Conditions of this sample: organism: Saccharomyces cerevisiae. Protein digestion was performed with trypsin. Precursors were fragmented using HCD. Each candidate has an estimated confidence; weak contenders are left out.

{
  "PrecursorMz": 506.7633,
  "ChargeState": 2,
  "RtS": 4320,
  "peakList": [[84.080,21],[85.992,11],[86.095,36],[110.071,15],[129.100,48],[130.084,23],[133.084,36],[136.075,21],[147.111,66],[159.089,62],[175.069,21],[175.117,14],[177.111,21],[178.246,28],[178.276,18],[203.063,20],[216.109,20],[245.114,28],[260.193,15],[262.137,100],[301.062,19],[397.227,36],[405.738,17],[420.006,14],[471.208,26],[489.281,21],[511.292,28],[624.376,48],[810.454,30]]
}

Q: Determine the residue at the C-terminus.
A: K (lysine).

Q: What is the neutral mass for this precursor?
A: Applying (m/z − 1.00728) × 2 yields 1011.512 Da.

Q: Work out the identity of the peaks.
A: 147.111 y1, 260.193 y2, 511.292 y4, 624.376 y5, 810.454 y6, 203.063 b2, 129.100 y1-H2O, 130.084 y1-NH3, 175.069 a2, 84.080 imm K-NH3, 86.095 imm L/I, 110.071 imm H, 159.089 imm W

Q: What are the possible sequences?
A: SDWINHLK (confident, 99%)

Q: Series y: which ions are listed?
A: y1, y2, y4, y5 and y6.

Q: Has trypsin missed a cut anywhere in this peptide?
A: No site was missed.

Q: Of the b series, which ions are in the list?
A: b2.

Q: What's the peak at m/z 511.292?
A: m/z 511.292 is labelled y4, which refers to the last 4 residues (NHLK), charge 1+.